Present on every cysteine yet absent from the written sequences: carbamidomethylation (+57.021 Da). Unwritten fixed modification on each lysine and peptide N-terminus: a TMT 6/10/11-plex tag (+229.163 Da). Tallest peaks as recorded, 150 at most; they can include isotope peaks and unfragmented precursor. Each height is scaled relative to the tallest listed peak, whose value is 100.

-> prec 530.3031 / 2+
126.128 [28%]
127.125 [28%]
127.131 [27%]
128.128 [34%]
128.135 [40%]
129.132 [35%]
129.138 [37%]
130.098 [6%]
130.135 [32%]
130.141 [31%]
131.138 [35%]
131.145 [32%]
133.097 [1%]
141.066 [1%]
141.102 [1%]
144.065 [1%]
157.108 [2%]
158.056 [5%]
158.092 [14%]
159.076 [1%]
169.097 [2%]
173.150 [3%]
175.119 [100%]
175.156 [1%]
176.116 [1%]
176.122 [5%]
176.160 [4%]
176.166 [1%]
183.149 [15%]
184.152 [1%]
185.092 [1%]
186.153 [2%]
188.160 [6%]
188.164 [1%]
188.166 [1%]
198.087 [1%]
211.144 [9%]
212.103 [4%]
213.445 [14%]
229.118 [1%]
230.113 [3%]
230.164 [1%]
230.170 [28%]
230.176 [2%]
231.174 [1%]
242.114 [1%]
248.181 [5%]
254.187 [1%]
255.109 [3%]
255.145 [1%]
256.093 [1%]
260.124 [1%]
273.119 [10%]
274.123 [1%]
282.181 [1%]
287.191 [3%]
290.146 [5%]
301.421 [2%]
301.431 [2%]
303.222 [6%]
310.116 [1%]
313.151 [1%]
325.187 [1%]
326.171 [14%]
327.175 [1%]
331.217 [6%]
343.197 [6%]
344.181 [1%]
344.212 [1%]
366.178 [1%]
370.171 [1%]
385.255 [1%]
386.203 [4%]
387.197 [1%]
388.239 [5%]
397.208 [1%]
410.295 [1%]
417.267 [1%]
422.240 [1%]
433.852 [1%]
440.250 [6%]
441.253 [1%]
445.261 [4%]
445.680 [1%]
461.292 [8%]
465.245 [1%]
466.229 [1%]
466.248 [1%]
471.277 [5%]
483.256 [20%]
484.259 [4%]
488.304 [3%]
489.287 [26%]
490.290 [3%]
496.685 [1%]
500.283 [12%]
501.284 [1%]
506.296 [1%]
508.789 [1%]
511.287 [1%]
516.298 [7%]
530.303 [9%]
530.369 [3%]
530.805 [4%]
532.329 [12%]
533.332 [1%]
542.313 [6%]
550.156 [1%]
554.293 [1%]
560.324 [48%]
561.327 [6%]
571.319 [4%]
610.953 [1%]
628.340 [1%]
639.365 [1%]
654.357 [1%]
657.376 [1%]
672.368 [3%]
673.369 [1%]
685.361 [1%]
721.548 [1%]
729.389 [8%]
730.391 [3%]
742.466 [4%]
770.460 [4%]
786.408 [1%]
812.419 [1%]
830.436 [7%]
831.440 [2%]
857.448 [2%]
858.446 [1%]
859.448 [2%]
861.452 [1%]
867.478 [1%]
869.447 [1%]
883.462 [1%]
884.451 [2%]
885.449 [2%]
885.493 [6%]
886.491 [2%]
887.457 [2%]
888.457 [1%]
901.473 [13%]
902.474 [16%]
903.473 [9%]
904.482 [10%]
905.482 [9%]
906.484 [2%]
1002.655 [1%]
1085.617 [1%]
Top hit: TGTAPLDR - confident
Chemical formula: C42[13C]4H79N12[15N]O15 | Calculated monoisotopic mass: 1058.5923 Da | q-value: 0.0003
Identified fragments: y1 = 175.119, b4 = 560.324, reporter ion = 128.135, reporter ion = 129.138, reporter ion = 129.132, reporter ion = 131.138, reporter ion = 128.128, reporter ion = 130.135, reporter ion = 131.145, reporter ion = 130.141, reporter ion = 126.128, reporter ion = 127.125, cleaved tag = 230.170, reporter ion = 127.131, b3 = 489.287, y4-NH3 = 483.256, internal PL-CO = 183.149, internal PLD = 326.171, y1-NH3 = 158.092, a4 = 532.329, y4 = 500.283, y2-NH3 = 273.119, internal PL = 211.144, precursor²⁺ = 530.303, y7 = 729.389, a3 = 461.292, b4 isotope = 561.327, b4-H2O = 542.313, b7 = 885.493, b1 = 331.217, a1 = 303.222, b2 = 388.239, b3-H2O = 471.277, y1 isotope = 176.122, y2 = 290.146, a6 = 742.466, y5 = 571.319, internal GTA-H2O = 212.103, b6 = 770.460, precursor²⁺ isotope = 530.805, y4-NH3 isotope = 484.259, y3-NH3 = 386.203, internal GTA = 230.113, b3 isotope = 490.290, y7 isotope = 730.391, y6 = 672.368, y1-H2O = 157.108, internal AP = 169.097, b7 isotope = 886.491, b5 = 657.376, internal PLD isotope = 327.175, internal APLD = 397.208, y5-NH3 = 554.293, internal APL = 282.181, internal AP-CO = 141.102, cleaved tag isotope = 231.174, a4 isotope = 533.332, y2-NH3 isotope = 274.123, b7-H2O = 867.478, y4 isotope = 501.284, y6-H2O = 654.357, internal GT = 159.076, y6 isotope = 673.369, b5-H2O = 639.365, internal GT-H2O = 141.066, internal PL-CO isotope = 184.152, internal LD = 229.118

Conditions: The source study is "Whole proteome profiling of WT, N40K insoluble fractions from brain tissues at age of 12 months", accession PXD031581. Sample organism: Mus musculus. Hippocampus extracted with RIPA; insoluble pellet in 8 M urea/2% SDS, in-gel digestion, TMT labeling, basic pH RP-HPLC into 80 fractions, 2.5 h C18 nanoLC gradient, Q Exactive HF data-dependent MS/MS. Sample conditions: run type: fraction series; material: hippocampus; time: 12 months of age; extract: RIPA-insoluble fraction (8 M urea, 2% SDS); tmt mix: wild type and N40K transgenic; fraction: 29. Proteins were cut into peptides with trypsin. How were the spectra acquired? On Q Exactive HF, using HCD.